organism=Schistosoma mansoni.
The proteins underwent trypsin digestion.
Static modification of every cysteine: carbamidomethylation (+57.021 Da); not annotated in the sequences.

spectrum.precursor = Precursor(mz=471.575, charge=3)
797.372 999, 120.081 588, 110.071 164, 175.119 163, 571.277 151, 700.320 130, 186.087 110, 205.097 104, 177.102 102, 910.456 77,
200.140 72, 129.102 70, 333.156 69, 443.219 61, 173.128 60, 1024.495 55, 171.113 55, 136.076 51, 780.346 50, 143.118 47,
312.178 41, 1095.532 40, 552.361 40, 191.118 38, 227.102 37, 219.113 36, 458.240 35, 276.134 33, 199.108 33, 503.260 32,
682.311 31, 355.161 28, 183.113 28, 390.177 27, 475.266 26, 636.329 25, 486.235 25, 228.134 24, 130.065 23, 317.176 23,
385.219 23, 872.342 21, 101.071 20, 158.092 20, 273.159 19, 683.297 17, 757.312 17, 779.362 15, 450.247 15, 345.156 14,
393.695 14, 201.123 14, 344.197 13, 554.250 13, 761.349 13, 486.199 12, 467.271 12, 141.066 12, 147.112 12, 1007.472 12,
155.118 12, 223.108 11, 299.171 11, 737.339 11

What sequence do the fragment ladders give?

Precursor m/z 471.575 at 3+ works out to 1411.703 Da neutral mass.

From a start of water plus a proton (19.018), the y ions read from the C-terminal end:
y1 175.119: +156.101 = R
y2 312.178: +137.059 = H
y3 443.219: +131.041 = M
y4 571.277: +128.058 = Q
y5 700.320: +129.043 = E
y6 797.372: +97.052 = P
y7 910.456: +113.084 = L/I
y8 1024.495: +114.039 = N
y9 1095.532: +71.037 = A
Taking the last y ion from MH+ leaves 317.18 = residues not identified by this step

Series: b; read from: N-terminus; start: a proton (1.007):
b2 171.113: +170.106 = possibly A + V, or G + L/I
b 503.260: +332.147 = residues not identified by this step

b 171.113 plus y 1095.532 differs from the neutral mass plus two protons by 147.07 = F

From these steps alone: <gap 170.106>FANLPEQMHR. Mass does not tell L from I, so L stands for either.

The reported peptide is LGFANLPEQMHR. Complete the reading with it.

The gap of 170.106 is LG, calculated 170.106.
Calculated mass 1411.703 Da; observed 1411.703 Da.

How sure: near certain
Matched peaks:
m/z 175.119: y1
m/z 312.178: y2
m/z 443.219: y3
m/z 571.277: y4
m/z 700.320: y5
m/z 797.372: y6
m/z 910.456: y7
m/z 1024.495: y8
m/z 1095.532: y9
m/z 171.113: b2
m/z 503.260: b5
m/z 158.092: y1-NH3
m/z 554.250: y4-NH3
m/z 682.311: y5-H2O
m/z 683.297: y5-NH3
m/z 779.362: y6-H2O
m/z 780.346: y6-NH3
m/z 1007.472: y8-NH3
m/z 486.235: b5-NH3
m/z 143.118: a2
m/z 475.266: a5
m/z 177.102: internal-GF-CO
m/z 186.087: internal-AN
m/z 191.118: internal-FA-CO
m/z 199.108: internal-PE-CO
m/z 200.140: internal-NL-CO
m/z 205.097: internal-GF
m/z 219.113: internal-FA
m/z 227.102: internal-PE
m/z 228.134: internal-NL
m/z 276.134: internal-GFA
m/z 299.171: internal-ANL
m/z 333.156: internal-FAN
m/z 355.161: internal-PEQ
m/z 390.177: internal-GFAN
m/z 486.199: internal-PEQM
m/z 101.071: imm Q
m/z 110.071: imm H
m/z 120.081: imm F